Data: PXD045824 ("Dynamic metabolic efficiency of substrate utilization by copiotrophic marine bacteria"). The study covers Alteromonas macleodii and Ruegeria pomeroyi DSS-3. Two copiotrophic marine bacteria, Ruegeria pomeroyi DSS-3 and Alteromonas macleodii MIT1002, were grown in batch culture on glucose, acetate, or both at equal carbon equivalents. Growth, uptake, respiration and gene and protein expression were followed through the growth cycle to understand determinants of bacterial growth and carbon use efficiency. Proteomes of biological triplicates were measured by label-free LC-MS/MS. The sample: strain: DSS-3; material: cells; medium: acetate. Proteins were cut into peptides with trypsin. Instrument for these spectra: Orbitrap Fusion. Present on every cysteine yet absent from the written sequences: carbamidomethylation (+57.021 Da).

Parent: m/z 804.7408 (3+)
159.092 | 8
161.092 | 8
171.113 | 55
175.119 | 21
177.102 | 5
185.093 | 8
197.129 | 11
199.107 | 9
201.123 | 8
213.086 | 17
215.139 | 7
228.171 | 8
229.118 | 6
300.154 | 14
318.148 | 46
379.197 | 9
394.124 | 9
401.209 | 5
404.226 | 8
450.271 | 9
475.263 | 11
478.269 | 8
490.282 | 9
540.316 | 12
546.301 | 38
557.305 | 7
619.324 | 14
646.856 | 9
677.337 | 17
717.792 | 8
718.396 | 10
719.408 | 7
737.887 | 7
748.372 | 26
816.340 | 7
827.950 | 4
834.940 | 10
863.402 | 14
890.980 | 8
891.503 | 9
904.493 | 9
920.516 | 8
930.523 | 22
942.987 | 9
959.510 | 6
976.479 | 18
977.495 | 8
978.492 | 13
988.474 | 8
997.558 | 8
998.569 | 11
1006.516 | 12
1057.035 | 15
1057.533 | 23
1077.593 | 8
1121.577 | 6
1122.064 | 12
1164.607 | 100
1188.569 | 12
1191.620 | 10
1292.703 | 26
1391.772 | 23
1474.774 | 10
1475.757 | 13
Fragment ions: 1164.607 = y10, 171.113 = b2, 1292.703 = y11, 1057.533 = y19^2+ M+1, 1391.772 = y12, 175.119 = y1, 1057.035 = y19^2+, 619.324 = y5, 300.154 = b3, 1006.516 = y18^2+, 718.396 = y6, 646.856 = y11^2+, 394.124 = int DDY, 904.493 = y8, 490.282 = y4, 401.209 = b4
Peptide call: GLETGADDYVVKPYSVVELMAR
Est. probability: 99%
Modified residues: none; Elemental formula: C107H170N26O35S; Monoisotopic mass: 2411.2043 Da; Mass error: -1.5 ppm; Intensity explained: 39%; Bond coverage: 11 of 21; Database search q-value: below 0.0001; Protein: Phosphate regulon transcriptional regulatory protein PhoB (phoB, Q5LS17); Location: 97-118; Species: Ruegeria pomeroyi